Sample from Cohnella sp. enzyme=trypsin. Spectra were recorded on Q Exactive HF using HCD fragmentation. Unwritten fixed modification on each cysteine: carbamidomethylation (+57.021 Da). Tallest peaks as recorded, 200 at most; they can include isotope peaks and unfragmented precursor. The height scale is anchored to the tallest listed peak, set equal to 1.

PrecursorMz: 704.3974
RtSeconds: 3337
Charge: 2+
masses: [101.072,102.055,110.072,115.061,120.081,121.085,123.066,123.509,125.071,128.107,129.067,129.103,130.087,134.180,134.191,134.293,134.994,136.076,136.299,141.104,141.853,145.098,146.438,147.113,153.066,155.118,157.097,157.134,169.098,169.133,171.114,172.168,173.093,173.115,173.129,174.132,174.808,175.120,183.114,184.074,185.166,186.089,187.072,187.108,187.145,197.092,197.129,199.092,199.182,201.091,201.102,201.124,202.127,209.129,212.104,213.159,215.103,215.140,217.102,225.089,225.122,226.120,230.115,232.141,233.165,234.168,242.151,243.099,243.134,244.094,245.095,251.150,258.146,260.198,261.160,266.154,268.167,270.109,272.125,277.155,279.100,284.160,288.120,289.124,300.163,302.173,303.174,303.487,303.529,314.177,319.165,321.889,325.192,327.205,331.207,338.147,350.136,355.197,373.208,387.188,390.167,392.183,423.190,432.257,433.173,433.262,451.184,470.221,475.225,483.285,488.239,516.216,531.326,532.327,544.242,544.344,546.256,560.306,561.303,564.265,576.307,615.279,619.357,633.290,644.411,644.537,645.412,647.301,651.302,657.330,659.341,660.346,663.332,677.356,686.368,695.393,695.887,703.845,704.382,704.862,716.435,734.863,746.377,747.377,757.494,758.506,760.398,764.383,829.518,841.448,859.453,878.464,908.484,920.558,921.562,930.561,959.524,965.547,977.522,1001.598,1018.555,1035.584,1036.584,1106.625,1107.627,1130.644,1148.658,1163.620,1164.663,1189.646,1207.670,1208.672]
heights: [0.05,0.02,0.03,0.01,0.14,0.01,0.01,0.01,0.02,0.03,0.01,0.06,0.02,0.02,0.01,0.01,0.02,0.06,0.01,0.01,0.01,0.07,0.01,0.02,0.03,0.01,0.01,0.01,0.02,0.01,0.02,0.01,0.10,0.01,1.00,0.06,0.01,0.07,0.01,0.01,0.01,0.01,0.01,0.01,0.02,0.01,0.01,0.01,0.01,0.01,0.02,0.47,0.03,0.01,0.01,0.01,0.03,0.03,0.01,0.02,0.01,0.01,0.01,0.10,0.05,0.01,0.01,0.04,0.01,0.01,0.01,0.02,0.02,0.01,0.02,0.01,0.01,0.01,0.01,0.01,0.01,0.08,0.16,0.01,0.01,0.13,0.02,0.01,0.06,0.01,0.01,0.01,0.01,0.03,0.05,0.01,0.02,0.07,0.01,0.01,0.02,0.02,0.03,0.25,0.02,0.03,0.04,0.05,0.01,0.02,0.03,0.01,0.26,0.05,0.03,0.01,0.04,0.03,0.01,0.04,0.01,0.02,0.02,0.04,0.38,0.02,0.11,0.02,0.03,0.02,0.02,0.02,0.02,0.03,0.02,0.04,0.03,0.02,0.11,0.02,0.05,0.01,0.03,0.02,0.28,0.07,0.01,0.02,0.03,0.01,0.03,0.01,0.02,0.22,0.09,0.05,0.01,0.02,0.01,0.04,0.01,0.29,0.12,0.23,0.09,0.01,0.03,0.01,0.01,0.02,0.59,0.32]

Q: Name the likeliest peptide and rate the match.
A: TVTADYLLVTVGR
Conf.: almost certain

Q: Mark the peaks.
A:
ion	m/z
a2	173.129
y11	1207.670
b2	201.124
y6	644.411
y11 isotope	1208.672
y9	1035.584
y7	757.494
y5	531.326
y4	432.257
y10	1106.625
y8	920.558
internal TAD	288.120
b3	302.173
y9 isotope	1036.584
y6 isotope	645.412
y2	232.141
internal TA	173.093
y10 isotope	1107.627
y8 isotope	921.562
b3-H2O	284.160
y1	175.120
b4-H2O	355.197
internal TA-CO	145.098
imm. Y	136.076
internal VG-CO	129.103
a2 isotope	174.132
y5 isotope	532.327
y3	331.207
b5-H2O	470.221
parent-H2O++	695.393
b6-H2O	633.290
internal TADY	451.184
b5	488.239
b7-H2O	746.377
b2 isotope	202.127
y4 isotope	433.262
b6	651.302
b8-H2O	859.453
internal TVG	258.146
internal DYL	392.183
internal ADY	350.136
b3 isotope	303.174
b7	764.383
b7-H2O isotope	747.377
internal DY	279.100
internal TAD-H2O	270.109
internal VTAD	387.188
internal LV	213.159
internal LV-CO	185.166
b2-H2O	183.114
y9-NH3	1018.555
internal VG	157.097
internal TAD isotope	289.124
internal YL	277.155
internal AD	187.072
b4	373.208

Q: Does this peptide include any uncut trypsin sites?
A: Missed sites: 0.